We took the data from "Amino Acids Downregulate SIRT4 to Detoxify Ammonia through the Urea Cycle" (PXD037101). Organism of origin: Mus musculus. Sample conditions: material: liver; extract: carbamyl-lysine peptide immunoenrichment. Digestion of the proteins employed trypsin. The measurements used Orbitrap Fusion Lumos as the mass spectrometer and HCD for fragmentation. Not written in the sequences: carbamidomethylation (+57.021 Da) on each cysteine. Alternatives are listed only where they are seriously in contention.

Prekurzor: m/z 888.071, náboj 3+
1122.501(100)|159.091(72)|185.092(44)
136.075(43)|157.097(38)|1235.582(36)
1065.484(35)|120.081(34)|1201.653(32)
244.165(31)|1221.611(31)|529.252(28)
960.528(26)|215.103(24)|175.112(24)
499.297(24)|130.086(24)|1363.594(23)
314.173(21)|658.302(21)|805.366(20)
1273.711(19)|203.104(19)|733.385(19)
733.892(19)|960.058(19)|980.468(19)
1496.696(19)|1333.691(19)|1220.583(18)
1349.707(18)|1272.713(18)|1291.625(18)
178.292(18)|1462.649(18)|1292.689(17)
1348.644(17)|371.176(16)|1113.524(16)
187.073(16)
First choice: TTADEWGENYFLIGPYFEHNMK
Certainty: 90%
Mods: none | Formula: C123H168N28O37S | Bond coverage: 7 of 21 | Protein's organism: Mus musculus | Residues whose order the peaks leave open: A3-L12, P15-Y16, H19-K22
Ion assignments: y4 = 529.252, y5 = 658.302, y6 = 805.366, y8 = 1065.484, y9 = 1122.501, y10 = 1235.582, b2 = 203.104, y1-NH3 = 130.086, b2-H2O = 185.092, int(AD) = 187.073, imm(F) = 120.081, imm(Y) = 136.075, imm(W) = 159.091